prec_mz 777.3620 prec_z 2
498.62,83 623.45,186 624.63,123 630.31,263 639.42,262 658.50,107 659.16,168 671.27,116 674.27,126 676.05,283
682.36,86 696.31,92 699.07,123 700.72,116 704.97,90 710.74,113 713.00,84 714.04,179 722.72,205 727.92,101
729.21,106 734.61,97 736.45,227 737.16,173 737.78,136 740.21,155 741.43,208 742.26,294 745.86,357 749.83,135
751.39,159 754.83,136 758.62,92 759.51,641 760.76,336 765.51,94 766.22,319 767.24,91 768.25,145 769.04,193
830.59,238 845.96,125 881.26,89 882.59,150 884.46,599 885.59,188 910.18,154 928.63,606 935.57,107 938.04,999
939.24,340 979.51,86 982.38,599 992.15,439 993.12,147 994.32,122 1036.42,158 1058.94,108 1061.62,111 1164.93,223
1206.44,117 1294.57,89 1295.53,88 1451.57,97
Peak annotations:
y8: 935.57
y10 or b10: 1164.93
Top candidate: LYIQTM(+15.99)DPADENK
Confidence: 0.90
Calculated mass: 1552.7079 Da
Intensity explained: 3%
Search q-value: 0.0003
Taxon: Ceratopteris richardii
Measured neutral mass: 1552.709 Da
Order not fixed by the main ion series: L1-T5, M6-K13

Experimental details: organism=Ceratopteris richardii. Experimental condition: run type: fraction series; material: frond extract; extract: native extract, size exclusion chromatography. Proteins were digested with trypsin. Note that the instrument was Orbitrap Fusion. The fragment scans are low resolution (about ±0.5 m/z).